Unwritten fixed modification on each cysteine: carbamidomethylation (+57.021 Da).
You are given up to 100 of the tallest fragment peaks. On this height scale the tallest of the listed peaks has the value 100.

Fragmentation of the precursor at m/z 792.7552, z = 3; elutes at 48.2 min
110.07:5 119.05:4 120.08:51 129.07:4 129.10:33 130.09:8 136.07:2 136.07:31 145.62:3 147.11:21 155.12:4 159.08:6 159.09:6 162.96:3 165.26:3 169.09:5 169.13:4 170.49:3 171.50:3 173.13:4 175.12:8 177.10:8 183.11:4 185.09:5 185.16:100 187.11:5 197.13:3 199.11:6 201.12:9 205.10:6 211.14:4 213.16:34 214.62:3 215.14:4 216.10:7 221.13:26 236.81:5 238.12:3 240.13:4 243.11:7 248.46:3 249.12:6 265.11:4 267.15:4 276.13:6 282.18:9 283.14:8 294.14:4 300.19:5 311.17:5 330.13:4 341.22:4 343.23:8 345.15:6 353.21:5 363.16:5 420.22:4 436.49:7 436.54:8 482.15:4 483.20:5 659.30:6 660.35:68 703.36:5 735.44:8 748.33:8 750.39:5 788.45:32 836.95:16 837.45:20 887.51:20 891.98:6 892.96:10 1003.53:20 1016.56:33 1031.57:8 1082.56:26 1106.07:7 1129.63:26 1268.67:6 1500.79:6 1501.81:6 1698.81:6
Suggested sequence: LVSAGFQ[+0.9840]TAEELLEVKPSELSK, probability 75%; alternatively LVSAGFQTAEELLEVKPSELSK isolated at M+1, probability 15%
Protein: DNA repair protein RAD51 homolog 3 (RAD51C, O43502); Species: Homo sapiens
Fragment assignments (top candidate): 147.11 [y_1]; 660.35 [y_6]; 788.45 [y_7]; 887.51 [y_8]; 1016.56 [y_9]; 1129.63 [y_10]; 1500.79 [y_13]; 836.95 [y_15^2]; 1003.53 [y_18^2]; 1082.56 [y_20^2]; 213.16 [b_2]; 300.19 [b_3]; 129.10 [y_1-18]; 130.09 [y_1-17]; 892.96 [y_16-17^2]; 282.18 [b_3-18]; 353.21 [b_4-18]; 185.16 [a_2]; 129.07 [int AG]; 159.08 [int SA]; 169.09 [int VS-18]; 173.13 [int LS-28]; 177.10 [int GF-28]; 183.11 [int LS-18]; 185.09 [int PS]; 187.11 [int VS]; 201.12 [int LS]; 205.10 [int GF]; 216.10 [int SAG]; 276.13 [int AGF]; 330.13 [int AEE]; 363.16 [int SAGF]; 120.08 [immonium F]

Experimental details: Species sampled: Homo sapiens. Protein digestion was performed with trypsin. Note that fragmentation was by HCD.